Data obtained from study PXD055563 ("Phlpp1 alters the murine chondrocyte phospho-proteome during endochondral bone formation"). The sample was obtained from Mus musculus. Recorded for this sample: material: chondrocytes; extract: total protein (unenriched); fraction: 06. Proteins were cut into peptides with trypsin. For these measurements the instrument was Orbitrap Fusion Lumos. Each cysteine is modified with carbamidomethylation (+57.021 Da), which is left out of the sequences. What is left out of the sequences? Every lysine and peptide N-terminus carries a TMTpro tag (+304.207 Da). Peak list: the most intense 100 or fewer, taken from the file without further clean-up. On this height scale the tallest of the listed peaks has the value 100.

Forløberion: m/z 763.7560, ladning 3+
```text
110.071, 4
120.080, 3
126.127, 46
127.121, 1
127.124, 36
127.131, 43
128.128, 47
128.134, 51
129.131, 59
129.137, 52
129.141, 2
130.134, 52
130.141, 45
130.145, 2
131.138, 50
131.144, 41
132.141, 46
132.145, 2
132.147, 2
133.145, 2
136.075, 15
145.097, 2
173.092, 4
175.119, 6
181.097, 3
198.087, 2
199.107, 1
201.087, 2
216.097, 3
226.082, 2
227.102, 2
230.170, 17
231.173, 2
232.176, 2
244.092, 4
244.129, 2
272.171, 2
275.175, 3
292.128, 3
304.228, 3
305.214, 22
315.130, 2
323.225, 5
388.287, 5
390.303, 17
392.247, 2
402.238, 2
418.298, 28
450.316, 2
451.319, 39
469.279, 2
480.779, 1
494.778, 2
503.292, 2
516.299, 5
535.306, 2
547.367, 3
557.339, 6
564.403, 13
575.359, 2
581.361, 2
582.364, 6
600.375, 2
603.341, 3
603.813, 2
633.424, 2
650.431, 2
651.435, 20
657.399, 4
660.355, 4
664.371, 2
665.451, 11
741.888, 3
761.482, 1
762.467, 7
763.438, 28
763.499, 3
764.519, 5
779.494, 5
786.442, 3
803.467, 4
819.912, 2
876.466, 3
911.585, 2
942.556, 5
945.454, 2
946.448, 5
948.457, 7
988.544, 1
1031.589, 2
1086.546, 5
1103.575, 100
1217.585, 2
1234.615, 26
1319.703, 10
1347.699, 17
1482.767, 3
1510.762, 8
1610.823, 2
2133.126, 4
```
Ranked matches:
#1 RNVEGQDMLYQSLK (confidence 99%)
Theoretical neutral mass: 2288.2444 Da | Mass error: +0.8 ppm | Share of listed intensity explained: 79% | Backbone bonds with an ion: 10 of 13 | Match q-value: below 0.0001 | Residues whose order the peaks leave open: R1-N2, V3-E4, G5-Q6
Peak labels: 126.13 tag reporter, 127.12 tag reporter, 127.12 tag reporter, 127.13 tag reporter, 128.13 tag reporter, 128.13 tag reporter, 129.13 tag reporter, 129.14 tag reporter, 129.14 tag reporter, 130.13 tag reporter, 130.14 tag reporter, 130.15 tag reporter, 131.14 tag reporter, 131.14 tag reporter, 132.14 tag reporter, 132.15 tag reporter, 132.15 tag reporter, 133.15 tag reporter, 136.08 Y immonium, 198.09 int QS-H2O, 216.10 int QS, 244.09 int QD, 292.13 int YQ, 305.21 cleaved tag, 315.13 int EGQ, 402.24 b4^2+, 451.32 y1, 494.78 b6^2+, 547.37 a2, 564.40 y2, 575.36 b2, 633.42 y3-H2O, 651.44 y3, 657.40 b3-NH3, 761.48 y4-H2O, 779.49 y4, 786.44 b4-NH3, 803.47 b4, 819.91 b11^2+, 942.56 y5, 988.54 b6, 1086.55 b7-NH3, 1103.58 b7, 1217.59 b8-NH3, 1234.62 b8, 1319.70 a9, 1347.70 b9, 1482.77 a10, 1510.76 b10